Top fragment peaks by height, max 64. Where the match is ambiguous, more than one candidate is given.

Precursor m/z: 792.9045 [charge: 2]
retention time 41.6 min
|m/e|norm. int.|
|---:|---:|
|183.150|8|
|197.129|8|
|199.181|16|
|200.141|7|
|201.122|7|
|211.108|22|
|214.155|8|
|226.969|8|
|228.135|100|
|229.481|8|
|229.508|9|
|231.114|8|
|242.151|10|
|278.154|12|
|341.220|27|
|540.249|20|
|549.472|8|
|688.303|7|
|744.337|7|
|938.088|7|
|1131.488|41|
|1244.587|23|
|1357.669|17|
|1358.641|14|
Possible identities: {"VQLLGC(cam)NFIFDMK": 0.90}
Modifications: carbamidomethylation on C6
Molecular formula: C72H113N17O19S2
Calculated mass: 1583.7840 Da
Intensity explained: 72%
Precursor neutral mass: 1583.794 Da
Assignments:
* 228.135 = b2+
* 1131.488 = y9+
* 341.220 = b3+
* 1244.587 = y10+
* 211.108 = b2-NH3+
* 540.249 = y4+
* 1357.669 = y11+
* 278.154 = y2+
* 242.151 = internal QL
* 214.155 = internal QL-CO
* 200.141 = a2+

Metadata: Experimental condition: organism: Plasmodium falciparum; strain: NF54; extract: streptavidin pull-down of biotinylated proteins; method: nanoLC-MS/MS Orbitrap Exploris 480 DDA positive mode. Peptides were generated by digestion with trypsin. Dissociation method: HCD.